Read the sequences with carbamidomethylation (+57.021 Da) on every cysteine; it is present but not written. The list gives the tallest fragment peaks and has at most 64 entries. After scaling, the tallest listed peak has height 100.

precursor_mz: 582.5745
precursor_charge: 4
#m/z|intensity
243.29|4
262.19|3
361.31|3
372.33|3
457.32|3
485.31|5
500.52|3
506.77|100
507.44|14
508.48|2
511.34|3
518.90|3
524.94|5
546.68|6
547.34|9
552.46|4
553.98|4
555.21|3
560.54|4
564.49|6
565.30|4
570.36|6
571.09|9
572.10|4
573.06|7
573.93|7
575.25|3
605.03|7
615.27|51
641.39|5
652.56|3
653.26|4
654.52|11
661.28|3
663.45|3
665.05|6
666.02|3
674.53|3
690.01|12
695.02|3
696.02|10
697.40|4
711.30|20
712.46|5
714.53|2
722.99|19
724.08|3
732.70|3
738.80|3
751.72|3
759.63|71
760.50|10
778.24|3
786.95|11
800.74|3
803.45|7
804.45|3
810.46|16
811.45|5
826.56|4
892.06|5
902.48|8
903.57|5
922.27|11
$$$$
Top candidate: IEEIPEVPLVVSDKVEEFKK (99%)
Share of listed intensity explained: 54%
Cleavages seen: 6 of 19
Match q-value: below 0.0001
Neutral mass: 2326.269 Da
Ion assignments: 372.33: b3, 485.31: b4, 506.77: y13+++, 605.03: y10++, 615.27: y16+++, 654.52: y11++, 696.02: y18+++, 711.30: b6 or y12++, 759.63: y13++, 810.46: b7, 811.45: b7 iso1, 922.27: y16++

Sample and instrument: Material from Magallana gigas was analysed. Sample conditions: material: gill mitochondria; extract: phosphoprotein-enriched mitochondrial proteins. Proteins were proteolysed with trypsin. Expect fragment mass errors of up to 0.5 m/z.